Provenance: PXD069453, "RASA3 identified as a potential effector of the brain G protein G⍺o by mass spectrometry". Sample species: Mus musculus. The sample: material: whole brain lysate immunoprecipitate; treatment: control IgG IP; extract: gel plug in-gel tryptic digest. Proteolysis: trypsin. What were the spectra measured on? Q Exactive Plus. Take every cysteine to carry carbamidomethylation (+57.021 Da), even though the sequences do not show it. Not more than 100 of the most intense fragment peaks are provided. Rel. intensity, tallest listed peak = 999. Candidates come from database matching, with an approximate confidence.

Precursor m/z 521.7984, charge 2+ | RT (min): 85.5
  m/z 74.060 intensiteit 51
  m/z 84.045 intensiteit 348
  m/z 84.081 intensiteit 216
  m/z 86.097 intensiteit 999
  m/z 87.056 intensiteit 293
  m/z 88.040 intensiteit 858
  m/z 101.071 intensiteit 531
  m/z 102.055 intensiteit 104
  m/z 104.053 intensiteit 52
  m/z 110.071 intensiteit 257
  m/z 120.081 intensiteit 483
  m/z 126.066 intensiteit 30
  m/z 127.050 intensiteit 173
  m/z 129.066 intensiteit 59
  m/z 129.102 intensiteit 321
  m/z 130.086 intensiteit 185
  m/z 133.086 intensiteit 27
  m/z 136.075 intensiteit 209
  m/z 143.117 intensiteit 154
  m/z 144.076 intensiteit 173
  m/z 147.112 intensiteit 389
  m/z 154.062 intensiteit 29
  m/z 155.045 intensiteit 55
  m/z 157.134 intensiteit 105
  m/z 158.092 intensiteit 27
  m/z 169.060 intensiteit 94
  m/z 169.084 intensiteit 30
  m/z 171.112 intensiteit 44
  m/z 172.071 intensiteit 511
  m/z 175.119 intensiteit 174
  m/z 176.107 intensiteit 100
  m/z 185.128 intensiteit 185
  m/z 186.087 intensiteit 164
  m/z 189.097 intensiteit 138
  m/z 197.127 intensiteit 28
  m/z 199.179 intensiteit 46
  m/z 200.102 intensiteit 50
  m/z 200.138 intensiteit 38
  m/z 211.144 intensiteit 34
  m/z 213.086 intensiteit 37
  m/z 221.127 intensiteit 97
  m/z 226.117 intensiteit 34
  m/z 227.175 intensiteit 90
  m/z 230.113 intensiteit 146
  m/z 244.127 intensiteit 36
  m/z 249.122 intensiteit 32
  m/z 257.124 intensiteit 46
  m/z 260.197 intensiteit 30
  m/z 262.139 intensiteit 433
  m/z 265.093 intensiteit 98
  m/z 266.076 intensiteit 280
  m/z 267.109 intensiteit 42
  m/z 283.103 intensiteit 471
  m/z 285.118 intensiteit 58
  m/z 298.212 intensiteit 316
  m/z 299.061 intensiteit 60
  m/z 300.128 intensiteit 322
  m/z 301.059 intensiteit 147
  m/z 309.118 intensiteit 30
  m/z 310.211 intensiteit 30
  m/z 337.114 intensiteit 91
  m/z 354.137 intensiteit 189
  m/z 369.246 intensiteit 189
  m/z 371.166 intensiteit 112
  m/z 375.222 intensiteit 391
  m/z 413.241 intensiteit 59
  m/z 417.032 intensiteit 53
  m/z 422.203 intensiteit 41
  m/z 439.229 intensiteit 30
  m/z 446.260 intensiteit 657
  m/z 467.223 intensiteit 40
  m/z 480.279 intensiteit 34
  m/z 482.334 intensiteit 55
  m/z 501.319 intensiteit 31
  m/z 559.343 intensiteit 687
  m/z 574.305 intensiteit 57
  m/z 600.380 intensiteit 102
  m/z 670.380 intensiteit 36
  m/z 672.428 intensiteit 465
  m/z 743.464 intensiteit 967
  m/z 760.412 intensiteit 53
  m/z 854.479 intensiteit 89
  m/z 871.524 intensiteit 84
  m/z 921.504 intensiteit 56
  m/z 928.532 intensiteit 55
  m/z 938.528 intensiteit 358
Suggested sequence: NGQALLALDK (prob. 99%)
Modifications: none | Formula: C45H79N13O15 | Monoisotopic mass: 1041.5819 Da | Observed mass: 1041.582 Da | Order taken from the database: N1-G2
Ion assignments: y1 = 147.112, y2 = 262.139, y3 = 375.222, y4 = 446.260, y5 = 559.343, y6 = 672.428, y7 = 743.464, y8 = 871.524, b2 = 172.071, b3 = 300.128, b4 = 371.166, y1-H2O = 129.102, y1-NH3 = 130.086, y2-H2O = 244.127, b2-H2O = 154.062, b2-NH3 = 155.045, b3-NH3 = 283.103, b4-NH3 = 354.137, b5-NH3 = 467.223, a1 = 87.056, a2 = 144.076, internal AL-CO = 157.134, internal GQ-CO = 158.092, internal AL = 185.128, internal GQ = 186.087, internal LL-CO = 199.179, internal QA = 200.102, internal LL = 227.175, internal GQA = 257.124, internal ALL = 298.212, internal ALLA = 369.246, internal LALD = 413.241, Q-NH3 immonium = 84.045, K-NH3 immonium = 84.081, L/I immonium = 86.097, D immonium = 88.040, Q immonium = 101.071